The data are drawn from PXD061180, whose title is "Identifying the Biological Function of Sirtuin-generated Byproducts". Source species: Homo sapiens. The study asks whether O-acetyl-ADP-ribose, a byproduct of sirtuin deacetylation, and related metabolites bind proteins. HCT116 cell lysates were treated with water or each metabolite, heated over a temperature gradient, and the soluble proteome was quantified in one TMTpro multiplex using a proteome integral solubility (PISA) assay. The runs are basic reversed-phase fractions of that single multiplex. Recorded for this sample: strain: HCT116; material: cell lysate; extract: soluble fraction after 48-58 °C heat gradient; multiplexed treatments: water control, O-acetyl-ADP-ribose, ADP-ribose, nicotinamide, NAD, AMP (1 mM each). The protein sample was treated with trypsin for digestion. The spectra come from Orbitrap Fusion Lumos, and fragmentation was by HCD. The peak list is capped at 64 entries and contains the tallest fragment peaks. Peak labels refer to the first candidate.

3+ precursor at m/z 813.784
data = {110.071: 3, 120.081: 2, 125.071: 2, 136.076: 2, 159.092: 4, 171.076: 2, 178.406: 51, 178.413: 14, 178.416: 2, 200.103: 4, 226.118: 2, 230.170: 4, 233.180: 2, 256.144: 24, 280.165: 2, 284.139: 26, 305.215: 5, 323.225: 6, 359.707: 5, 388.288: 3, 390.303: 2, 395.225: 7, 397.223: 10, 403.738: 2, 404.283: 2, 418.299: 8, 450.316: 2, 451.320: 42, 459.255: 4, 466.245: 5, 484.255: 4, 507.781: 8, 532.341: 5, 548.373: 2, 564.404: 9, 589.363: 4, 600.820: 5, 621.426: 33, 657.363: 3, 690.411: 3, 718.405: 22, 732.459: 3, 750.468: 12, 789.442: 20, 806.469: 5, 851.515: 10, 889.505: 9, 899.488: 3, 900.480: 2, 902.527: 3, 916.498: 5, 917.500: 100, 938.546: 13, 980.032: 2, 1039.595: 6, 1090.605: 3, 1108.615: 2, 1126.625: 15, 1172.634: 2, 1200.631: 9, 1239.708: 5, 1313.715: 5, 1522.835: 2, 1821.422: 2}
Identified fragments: b6 (917.50); y1 (451.32); y3 (621.43); int PW (284.14); int PW-CO (256.14); b4 (718.41); b5 (789.44); y8 (1126.63); y6 (938.55); y4 (750.47); y5 (851.52); int PWL (397.22); b8 (1200.63); a6 (889.51); y2 (564.40); b1 (418.30); y7 (1039.60); b2 (532.34); y9 (1239.71); intact tag (305.22); b9 (1313.72); immonium W (159.09); b3 (589.36); int PWLS (484.26); int AQ (200.10); b6-H2O (899.49); y4-H2O (732.46); a4 (690.41); y8-H2O (1108.62); y11 (1522.84); b6-NH3 (900.48); a1 (390.30); int QP (226.12); a8 (1172.63)
Possible identities:
1) (+304.21)-INGEAQPWLSTSTEGLK(+304.21) - 99%
Formula: C96[13C]14H177N23[15N]4O34
Explained intensity: 73%
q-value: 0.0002
Measured neutral mass: 2438.330 Da
Residues whose order the peaks leave open: P7-W8